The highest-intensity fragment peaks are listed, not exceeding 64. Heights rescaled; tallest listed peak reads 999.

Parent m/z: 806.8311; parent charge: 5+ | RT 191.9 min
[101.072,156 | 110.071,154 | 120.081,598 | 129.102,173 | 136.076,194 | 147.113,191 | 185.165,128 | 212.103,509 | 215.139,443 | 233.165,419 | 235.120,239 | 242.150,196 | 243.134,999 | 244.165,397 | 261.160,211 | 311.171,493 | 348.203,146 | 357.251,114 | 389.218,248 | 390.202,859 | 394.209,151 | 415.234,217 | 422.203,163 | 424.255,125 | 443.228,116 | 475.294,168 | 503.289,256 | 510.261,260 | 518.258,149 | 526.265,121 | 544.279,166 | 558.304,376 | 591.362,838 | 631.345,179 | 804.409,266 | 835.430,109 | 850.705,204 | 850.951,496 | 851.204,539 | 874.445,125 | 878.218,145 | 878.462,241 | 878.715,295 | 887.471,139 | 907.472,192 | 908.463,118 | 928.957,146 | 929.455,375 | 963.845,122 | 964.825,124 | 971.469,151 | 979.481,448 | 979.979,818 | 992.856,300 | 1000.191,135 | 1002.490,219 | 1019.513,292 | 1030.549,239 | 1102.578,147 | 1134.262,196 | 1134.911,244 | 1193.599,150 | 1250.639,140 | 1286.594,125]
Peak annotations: 147.113: y1 +K | 244.165: y2 +P | 357.251: y3 +L | 591.362: y5 +PH | 835.430: y7 +ED | 1019.513: y9 +PS | 510.261: y9 2+ | 963.845: y25 3+ | 992.856: y26 3+ +S | 1030.549: y27 3+ +I | 243.134: b2 +LE | 390.202: b3 +F | 503.289: b4 +I | 631.345: b5 +Q | 129.102: y1-H2O | 1002.490: y9-NH3 | 215.139: a2 | 475.294: a4 | 212.103: internal PN | 233.165: internal FI-CO | 235.120: internal PH | 242.150: internal IQ | 261.160: internal FI | 311.171: internal PNV | 348.203: internal PHL | 389.218: internal FIQ | 424.255: internal PNVI | 518.258: internal EFIQ | 101.072: Q immonium | 110.071: H immonium | 120.081: F immonium | 136.076: Y immonium
Peptide candidates:
  LEFIQPNVISGIPIYRVM[Oxidation]DRQGQIINPSEDPHLPK (90%)
Calculated mass: 4029.1146 Da
Intensity explained: 57%
Cleavages seen: 13 of 34
Neutral mass: 4029.119 Da
Stretches of unproven order: L1-E2, P6-V8, G11-N26, P27-S28, E29-D30, P31-H32

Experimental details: The sample analysed here came from Homo sapiens. Digestion protease: trypsin. Ion dissociation was performed by HCD.